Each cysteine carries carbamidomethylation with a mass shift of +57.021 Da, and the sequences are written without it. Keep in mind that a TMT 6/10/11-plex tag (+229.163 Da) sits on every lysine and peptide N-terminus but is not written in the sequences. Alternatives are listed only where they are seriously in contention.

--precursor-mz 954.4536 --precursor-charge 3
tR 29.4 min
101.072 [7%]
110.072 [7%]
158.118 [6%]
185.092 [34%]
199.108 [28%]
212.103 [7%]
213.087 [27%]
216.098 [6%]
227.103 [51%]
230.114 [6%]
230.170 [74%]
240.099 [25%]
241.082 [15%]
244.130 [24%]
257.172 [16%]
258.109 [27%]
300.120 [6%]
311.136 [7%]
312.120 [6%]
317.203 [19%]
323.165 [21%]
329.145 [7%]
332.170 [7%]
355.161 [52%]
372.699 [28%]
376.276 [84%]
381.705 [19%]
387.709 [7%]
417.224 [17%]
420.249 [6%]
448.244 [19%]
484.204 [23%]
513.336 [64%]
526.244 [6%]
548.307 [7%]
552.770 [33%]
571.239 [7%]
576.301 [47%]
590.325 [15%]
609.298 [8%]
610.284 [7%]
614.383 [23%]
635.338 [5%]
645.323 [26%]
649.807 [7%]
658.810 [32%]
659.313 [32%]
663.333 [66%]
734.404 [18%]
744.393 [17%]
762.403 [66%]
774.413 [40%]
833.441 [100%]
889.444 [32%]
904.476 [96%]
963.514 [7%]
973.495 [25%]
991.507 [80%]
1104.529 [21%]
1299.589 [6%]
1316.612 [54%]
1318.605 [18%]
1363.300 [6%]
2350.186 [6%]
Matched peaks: 376.276 -> y1 | 513.336 -> y2 | 257.172 -> y2²⁺ | 614.383 -> y3 | 774.413 -> y4 | 387.709 -> y4²⁺ | 889.444 -> y5 | 1104.529 -> y7 | 552.770 -> y7²⁺ | 610.284 -> y8²⁺ | 1316.612 -> y9 | 658.810 -> y9²⁺ | 317.203 -> b1 | 448.244 -> b2 | 576.301 -> b3 | 663.333 -> b4 | 762.403 -> b5 | 833.441 -> b6 | 904.476 -> b7 | 991.507 -> b8 | 1299.589 -> y9-NH3 | 649.807 -> y9-H2O²⁺ | 645.323 -> b4-H2O | 744.393 -> b5-H2O | 973.495 -> b8-H2O | 420.249 -> a2 | 548.307 -> a3 | 635.338 -> a4 | 734.404 -> a5 | 963.514 -> a8 | 185.092 -> int(SP) | 199.108 -> int(PE-CO) | 212.103 -> int(AAS-H2O) | 213.087 -> int(PD) | 216.098 -> int(QS) | 227.103 -> int(PE) | 230.114 -> int(AAS) | 240.099 -> int(EQ-H2O) | 258.109 -> int(EQ) | 300.120 -> int(PDS) | 311.136 -> int(QEA-H2O) | 329.145 -> int(QEA) | 355.161 -> int(PEQ) | 484.204 -> int(PEQE) | 101.072 -> Imm-Q | 110.072 -> Imm-H | 230.170 -> whole tag | 659.313 -> y9²⁺ iso1
Best hit: SMQSVAASPEQEAPDSQDCTHK
Certainty: 99%
Modified residues: only the fixed ones | Monoisotopic mass: 2860.3373 Da | Share of listed intensity explained: 87% | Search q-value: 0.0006 | Taxon: Mus musculus | Order taken from the database: P9-A13, S16-Q17

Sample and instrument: Taxonomy: Mus musculus. Sample details: strain: C57BL/6 background; material: tibialis anterior muscle; health: mixed: healthy and Duchenne muscular dystrophy models; multiplexed genotypes: wild type, mdx, mdx52 (3 mice each); fraction: IEF fraction 37. The proteins had been digested by trypsin. These are HCD spectra acquired on Q Exactive.